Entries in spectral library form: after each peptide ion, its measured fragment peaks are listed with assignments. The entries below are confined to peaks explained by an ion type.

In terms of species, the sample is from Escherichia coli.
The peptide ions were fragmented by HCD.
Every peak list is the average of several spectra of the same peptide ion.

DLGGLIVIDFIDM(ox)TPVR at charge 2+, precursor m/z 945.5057
175.119 ... 450 <y1>
201.124 ... 303 <a2>
229.118 ... 329 <b2>
286.140 ... 178 <b3>
343.161 ... 859 <b4>
371.239 ... 197 <y3>
428.251 ... 529 <a5>
438.235 ... 178 <b5-H2O>
456.246 ... 999 <b5>
541.333 ... 170 <a6>
555.317 ... 251 <y5-CH4SO>
569.331 ... 379 <b6>
619.322 ... 229 <y5>
668.398 ... 194 <b7>
734.349 ... 299 <y6>
847.435 ... 199 <y7>
930.495 ... 255 <y8-CH4SO>
994.502 ... 313 <y8>
1045.527 ... 326 <y9-CH4SO>
1109.531 ... 510 <y9>
1158.612 ... 426 <y10-CH4SO>
1222.613 ... 675 <y10>
1257.685 ... 501 <y11-CH4SO>
1321.683 ... 675 <y11>
1370.755 ... 211 <y12-CH4SO>
1434.760 ... 306 <y12>
Reliability: almost certain, 99%

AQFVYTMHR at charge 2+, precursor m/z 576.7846
84.045 ... 64 <Q-NH3 immonium>
101.071 ... 70 <Q immonium>
104.053 ... 21 <M immonium>
110.072 ... 102 <H immonium>
120.081 ... 195 <F immonium>
136.076 ... 96 <Y immonium>
158.092 ... 22 <y1-NH3>
172.108 ... 59 <a2>
175.119 ... 273 <y1>
183.076 ... 390 <b2-NH3>
200.103 ... 999 <b2>
219.149 ... 168 <int(FV-CO)>
247.144 ... 61 <int(FV)>
295.151 ... 51 <y2-NH3>
312.178 ... 74 <y2>
330.145 ... 45 <b3-NH3>
347.171 ... 292 <b3>
354.168 ... 51 <y5(2+)>
403.702 ... 20 <y6(2+)>
418.245 ... 21 <a4>
426.191 ... 21 <y3-NH3>
443.218 ... 85 <y3>
446.239 ... 22 <b4>
477.237 ... 34 <y7(2+)>
527.240 ... 20 <y4-NH3>
532.260 ... 63 <y8-H2O(2+)>
544.266 ... 238 <y4>
689.317 ... 26 <y5-H2O>
690.303 ... 42 <y5-NH3>
707.329 ... 711 <y5>
789.372 ... 26 <y6-NH3>
806.397 ... 434 <y6>
936.441 ... 49 <y7-NH3>
953.466 ... 743 <y7>
1064.498 ... 36 <y8-NH3>
Reliability: almost certain, 99%

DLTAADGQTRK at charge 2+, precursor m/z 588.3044
84.045 ... 86 <Q-NH3 immonium>
84.081 ... 90 <K-NH3 immonium>
86.097 ... 206 <L/I immonium>
101.071 ... 195 <Q immonium>
129.102 ... 156 <y1-H2O>
130.086 ... 30 <y1-NH3>
143.081 ... 26 <int(AA)>
145.097 ... 133 <int(TA-CO)>
147.113 ... 64 <y1>
155.081 ... 30 <int(TA-H2O)>
173.092 ... 193 <int(TA)>
201.123 ... 999 <a2>
215.139 ... 54 <int(LT)>
229.118 ... 556 <b2>
244.129 ... 45 <int(TAA)>
258.108 ... 33 <int(AAD)>
295.174 ... 30 <y5(2+)>
302.170 ... 24 <a3>
303.212 ... 25 <y2>
312.155 ... 307 <b3-H2O>
330.165 ... 250 <b3>
352.687 ... 32 <y6(2+)>
359.156 ... 75 <int(TAAD)>
383.192 ... 215 <b4-H2O>
388.206 ... 129 <y7(2+)>
401.202 ... 60 <b4>
404.262 ... 44 <y3>
423.726 ... 176 <y8(2+)>
454.228 ... 24 <b5-H2O>
465.243 ... 80 <y9-H2O(2+)>
472.240 ... 35 <b5>
474.249 ... 439 <y9(2+)>
521.784 ... 24 <y10-H2O(2+)>
530.791 ... 66 <y10(2+)>
532.319 ... 24 <y4>
572.314 ... 28 <y5-NH3>
579.299 ... 118 <prec-H2O(2+)>
687.342 ... 29 <y6-NH3>
704.368 ... 404 <y6>
757.392 ... 33 <y7-H2O>
758.380 ... 34 <y7-NH3>
775.404 ... 614 <y7>
829.416 ... 28 <y8-NH3>
846.442 ... 489 <y8>
929.475 ... 26 <y9-H2O>
930.464 ... 25 <y9-NH3>
947.489 ... 424 <y9>
Reliability: almost certain, 99%

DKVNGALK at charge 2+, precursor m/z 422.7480
129.102 ... 999 <y1-H2O>
130.087 ... 266 <y1-NH3>
147.113 ... 377 <y1>
172.072 ... 24 <int(NG)>
185.128 ... 34 <int(AL)>
226.119 ... 316 <b2-H2O>
227.102 ... 47 <b2-NH3>
242.150 ... 41 <int(GAL)>
242.186 ... 30 <y2-H2O>
243.109 ... 147 <int(NGA)>
244.130 ... 154 <b2>
260.197 ... 164 <y2>
271.140 ... 44 <int(VNG)>
315.203 ... 25 <a3>
325.187 ... 75 <b3-H2O>
326.172 ... 20 <b3-NH3>
331.234 ... 27 <y3>
342.178 ... 65 <int(VNGA)>
343.198 ... 99 <b3>
356.193 ... 86 <int(NGAL)>
356.721 ... 95 <y7-NH3(2+)>
365.236 ... 218 <y7(2+)>
388.256 ... 106 <y4>
413.743 ... 99 <prec-H2O(2+)>
414.237 ... 117 <prec-NH3(2+)>
485.273 ... 50 <y5-NH3>
502.299 ... 365 <y5>
514.263 ... 24 <b5>
568.273 ... 34 <b6-NH3>
584.345 ... 46 <y6-NH3>
585.297 ... 63 <b6>
601.367 ... 761 <y6>
670.385 ... 22 <a7>
698.378 ... 47 <b7>
Reliability: almost certain, 99%

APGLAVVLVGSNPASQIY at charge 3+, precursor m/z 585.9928
136.076 ... 992 <Y immonium>
141.102 ... 179 <a2>
169.097 ... 262 <b2>
182.081 ... 999 <y1>
226.118 ... 83 <b3>
238.118 ... 200 <int(PAS-H2O)>
256.128 ... 107 <int(PAS)>
268.165 ... 110 <int(PGL)>
339.202 ... 244 <b4>
384.187 ... 292 <int(PASQ)>
410.240 ... 141 <b5>
438.271 ... 270 <int(PGLAV)>
509.308 ... 305 <b6>
608.376 ... 429 <b7>
721.460 ... 397 <b8>
820.527 ... 261 <b9>
1060.611 ... 101 <b12-H2O>
1078.620 ... 147 <b12>
Reliability: almost certain, 99%